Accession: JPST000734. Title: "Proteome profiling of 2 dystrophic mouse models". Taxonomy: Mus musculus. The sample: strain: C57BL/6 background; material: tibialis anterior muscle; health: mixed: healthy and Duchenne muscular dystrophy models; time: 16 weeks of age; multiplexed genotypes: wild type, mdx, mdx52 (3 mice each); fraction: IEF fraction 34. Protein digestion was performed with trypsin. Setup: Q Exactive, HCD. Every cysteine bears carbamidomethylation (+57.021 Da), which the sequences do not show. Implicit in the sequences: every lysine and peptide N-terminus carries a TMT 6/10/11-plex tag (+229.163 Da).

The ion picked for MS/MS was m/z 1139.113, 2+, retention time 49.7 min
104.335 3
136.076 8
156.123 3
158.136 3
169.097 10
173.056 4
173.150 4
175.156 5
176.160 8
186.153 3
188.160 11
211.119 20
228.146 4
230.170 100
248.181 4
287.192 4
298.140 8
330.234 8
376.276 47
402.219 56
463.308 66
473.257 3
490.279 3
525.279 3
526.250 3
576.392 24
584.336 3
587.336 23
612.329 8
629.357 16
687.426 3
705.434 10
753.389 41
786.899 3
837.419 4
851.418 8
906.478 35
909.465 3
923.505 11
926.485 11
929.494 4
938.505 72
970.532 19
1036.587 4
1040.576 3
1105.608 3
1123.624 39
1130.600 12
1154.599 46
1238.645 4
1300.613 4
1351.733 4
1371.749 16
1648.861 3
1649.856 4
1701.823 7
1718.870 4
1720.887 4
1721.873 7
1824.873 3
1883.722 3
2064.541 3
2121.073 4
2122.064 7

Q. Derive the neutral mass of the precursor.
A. The value is 2276.211 Da, the product of (m/z − 1.00728) and 2.

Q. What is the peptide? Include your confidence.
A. GDARPAEIDSLW(diox)EISK
Match confidence: probable

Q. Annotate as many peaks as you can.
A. y1 (376.28), y2 (463.31), y3 (576.39), y4 (705.43), y5 (923.51), y6 (1036.59), y7 (1123.62), y8 (1238.65), y9 (1351.73), y12 (1648.86), y14++ (938.51), b1 (287.19), b2 (402.22), b3 (473.26), b4 (629.36), b7 (926.49), b9 (1154.60), b12++ (786.90), b13 (1701.82), b13++ (851.42), y4-H2O (687.43), y5-NH3 (906.48), y7-H2O (1105.61), y14-H2O++ (929.49), b4-NH3 (612.33), b7-NH3 (909.47), precursor-NH3++ (1130.60), internal-PA (169.10), internal-AR (228.15), internal-PAE (298.14), internal-PAEID (526.25), whole tag (230.17), y12 isotope (1649.86)

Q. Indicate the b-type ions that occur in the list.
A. b1, b2, b3, b4, b7, b9, b12 and b13.

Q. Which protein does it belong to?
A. NADH dehydrogenase [ubiquinone] flavoprotein 1, mitochondrial (Ndufv1, Q91YT0), residues 402 to 417.

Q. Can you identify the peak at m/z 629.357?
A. m/z 629.357 corresponds to b4, i.e. the first 4 residues (GDAR), charge 1+.

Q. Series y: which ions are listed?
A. y1, y2, y3, y4, y5, y6, y7, y8, y9, y12 and y14.